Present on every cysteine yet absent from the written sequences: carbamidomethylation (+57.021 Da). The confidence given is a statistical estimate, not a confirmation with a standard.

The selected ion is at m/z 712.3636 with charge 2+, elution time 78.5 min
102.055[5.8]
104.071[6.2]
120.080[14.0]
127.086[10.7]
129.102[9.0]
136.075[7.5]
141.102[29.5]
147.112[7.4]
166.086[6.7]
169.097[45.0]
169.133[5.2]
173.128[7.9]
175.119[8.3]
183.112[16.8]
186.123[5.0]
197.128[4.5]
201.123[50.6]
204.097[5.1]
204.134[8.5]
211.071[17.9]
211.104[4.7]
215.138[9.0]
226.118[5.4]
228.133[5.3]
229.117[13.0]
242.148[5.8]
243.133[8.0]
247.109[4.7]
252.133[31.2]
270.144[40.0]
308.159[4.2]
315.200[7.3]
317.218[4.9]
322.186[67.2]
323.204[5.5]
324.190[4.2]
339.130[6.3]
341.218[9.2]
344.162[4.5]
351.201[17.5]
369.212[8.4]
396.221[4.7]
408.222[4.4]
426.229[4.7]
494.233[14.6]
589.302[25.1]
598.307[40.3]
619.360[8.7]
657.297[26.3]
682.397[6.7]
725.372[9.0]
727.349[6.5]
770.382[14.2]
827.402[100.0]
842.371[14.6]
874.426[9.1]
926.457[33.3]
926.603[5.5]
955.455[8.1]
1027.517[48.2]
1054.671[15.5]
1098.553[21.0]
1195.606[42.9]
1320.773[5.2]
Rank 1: EVPATVGLYGDFR
Posterior probability: 99%
Mods: none | Chemical formula: C65H98N16O20 | Share of listed intensity explained: 67% | Bonds covered: 9 of 12 | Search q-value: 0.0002 | Protein's organism: Marchantia polymorpha | Precursor neutral mass: 1422.713 Da | Order not fixed by the main ion series: E1-V2, T5-V6, G10-D11
Fragment assignments: a1 at 102.055; imm F at 120.080; imm Y at 136.075; int. PA-CO at 141.102; int. PA at 169.097; int. VP-CO at 169.133; y1 at 175.119; int. VP at 197.128; a2 at 201.123; b2-H2O at 211.104; b2 at 229.117; int. PAT-H2O at 252.133; int. PAT at 270.144; b3-H2O at 308.159; y2 at 322.186; int. VPAT at 369.212; y4 at 494.233; y11-H2O++ at 589.302; y11++ at 598.307; y5 at 657.297; y6 at 770.382; y7 at 827.402; y9 at 1027.517; y10 at 1098.553; y11 at 1195.606

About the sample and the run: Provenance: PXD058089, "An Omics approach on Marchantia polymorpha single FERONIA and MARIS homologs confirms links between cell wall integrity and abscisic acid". Sampled organism(s): Marchantia polymorpha. Conditions of this sample: run type: fraction series; material: thallus with rhizoids; pooled conditions: Tak-1, Tak-2, Mpfer-1, Mpmri-1; extract: strong cation exchange fractionation; fraction: SCX fraction 6. The proteins were cleaved with trypsin. Peptides were fragmented with HCD and the spectra were recorded on Q Exactive Plus.